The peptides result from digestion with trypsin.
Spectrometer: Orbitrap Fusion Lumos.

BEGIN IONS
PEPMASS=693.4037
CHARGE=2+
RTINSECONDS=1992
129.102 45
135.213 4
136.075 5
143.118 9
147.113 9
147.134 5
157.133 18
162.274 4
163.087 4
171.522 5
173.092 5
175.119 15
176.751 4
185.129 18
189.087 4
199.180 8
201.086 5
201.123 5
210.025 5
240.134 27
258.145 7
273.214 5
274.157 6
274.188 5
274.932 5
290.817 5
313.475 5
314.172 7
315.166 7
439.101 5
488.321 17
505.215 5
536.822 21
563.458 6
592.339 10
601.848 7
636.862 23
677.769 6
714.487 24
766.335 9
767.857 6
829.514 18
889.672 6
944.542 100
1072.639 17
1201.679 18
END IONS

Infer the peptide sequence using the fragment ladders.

The precursor at m/z 693.4037, charge 2+, has a neutral mass of 1384.793 Da.

y series (read from the C-terminus; start 19.018, water plus a proton):
y1 175.119: +156.101 = R
y2 274.188: +99.069 = V
y4 488.321: +214.133 = maybe L/I + T; order not shown
y6 714.487: +226.166 = a gap consistent with L/I + L/I
y7 829.514: +115.027 = D
y8 944.542: +115.028 = a gap consistent with D
y9 1072.639: +128.097 = K
y10 1201.679: +129.040 = E
The last y ion falls 184.12 short of MH+, which corresponds to maybe A + L/I; order not shown

b fragments, read from the N-terminus, starting with one proton (1.007):
b2 185.129: +184.122 = maybe A + L/I; order not shown
b3 314.172: +129.043 = E

Together the steps give <gap 184.122>EK<gap 115.028>D<gap 226.166><gap 214.133>VR, with each open stretch written as its mass.

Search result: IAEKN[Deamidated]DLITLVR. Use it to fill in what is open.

- IA: calculated 184.121, observed 184.122
- N[Deamidated]: calculated 115.027, observed 115.028
- LI: calculated 226.168, observed 226.166
- TL: calculated 214.132, observed 214.133
Calculated mass 1384.793 Da; observed 1384.793 Da.

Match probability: 99%
Peak assignments: y1 = 175.12 | y2 = 274.19 | y4 = 488.32 | y6 = 714.49 | y7 = 829.51 | y8 = 944.54 | y9 = 1072.64 | y9++ = 536.82 | y10 = 1201.68 | y11++ = 636.86 | b2 = 185.13 | b3 = 314.17 | y10-H2O++ = 592.34 | a2 = 157.13 | internal AE-CO = 173.09 | internal AE = 201.09 | internal EK-H2O = 240.13 | internal EK = 258.15